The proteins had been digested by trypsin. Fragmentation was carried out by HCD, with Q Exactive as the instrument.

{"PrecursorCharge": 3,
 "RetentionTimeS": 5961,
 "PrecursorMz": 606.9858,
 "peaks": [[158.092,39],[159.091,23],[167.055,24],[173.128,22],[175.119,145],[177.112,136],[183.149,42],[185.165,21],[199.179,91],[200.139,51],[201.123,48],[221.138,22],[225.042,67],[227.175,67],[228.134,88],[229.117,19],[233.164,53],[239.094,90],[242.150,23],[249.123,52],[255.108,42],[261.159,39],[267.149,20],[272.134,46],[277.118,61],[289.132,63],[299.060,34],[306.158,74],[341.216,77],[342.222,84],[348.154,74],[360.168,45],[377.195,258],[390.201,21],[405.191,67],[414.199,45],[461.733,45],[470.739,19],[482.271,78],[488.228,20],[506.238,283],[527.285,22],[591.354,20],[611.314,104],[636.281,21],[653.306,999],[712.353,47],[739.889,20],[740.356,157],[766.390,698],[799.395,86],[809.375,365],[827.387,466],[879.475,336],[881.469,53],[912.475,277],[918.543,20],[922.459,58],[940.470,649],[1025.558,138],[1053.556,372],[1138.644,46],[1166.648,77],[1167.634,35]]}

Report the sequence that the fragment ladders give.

The precursor is at m/z 606.9858, its charge is 3+, and its neutral mass is 1817.936 Da.

The y ions, taken from the C-terminus, build up from water plus a proton (19.018):
y1 175.119: +156.101 = R
y2 306.158: +131.039 = M
y3 377.195: +71.037 = A
y4 506.238: +129.043 = E
y5 653.306: +147.068 = F
y6 766.390: +113.084 = L/I
y7 879.475: +113.085 = L/I
The gap from the last y ion to the whole peptide (MH+) is 939.47, which corresponds to a gap, left open

b series, reading in from the N-terminus, initial value a proton (1.007):
b2 272.134: +271.127 = a gap, perhaps D + R
b4 482.271: +210.137 = a gap, perhaps L/I + P
b5 611.314: +129.043 = E
b6 740.356: +129.042 = E
b7 827.387: +87.031 = S
b8 940.470: +113.083 = L/I
b9 1053.556: +113.086 = L/I
b10 1166.648: +113.092 = L/I

So far the sequence reads {271.127}{210.137}EESLLLFEAMR, with masses in place of the unread parts. Any L could be I.

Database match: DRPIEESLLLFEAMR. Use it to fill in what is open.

The gap of 271.127 is DR, calculated 271.128.
The gap of 210.137 is PI, calculated 210.137.
Its calculated mass is 1817.935 Da, and the precursor gives 1817.936.

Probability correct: 99%
Matched peaks:
y1-NH3: 158.092
internal SL-CO: 173.128
y1: 175.119
internal LL-CO: 199.179
internal SL: 201.123
internal LL: 227.175
internal LF-CO: 233.164
internal FE-CO: 249.123
b2-NH3: 255.108
internal LF: 261.159
b2: 272.134
internal FE: 277.118
y2-NH3: 289.132
y2: 306.158
internal FEA: 348.154
y3-NH3: 360.168
y3: 377.195
internal LFE: 390.201
b7-H2O++: 405.191
b7++: 414.199
b8-H2O++: 461.733
b8++: 470.739
b4: 482.271
y4-H2O: 488.228
y4: 506.238
b9++: 527.285
b5: 611.314
y5-NH3: 636.281
y5: 653.306
b6: 740.356
y6: 766.390
a7: 799.395
b7-H2O: 809.375
b7: 827.387
y7: 879.475
a8: 912.475
b8-H2O: 922.459
b8: 940.470
a9: 1025.558
b9: 1053.556
a10: 1138.644
b10: 1166.648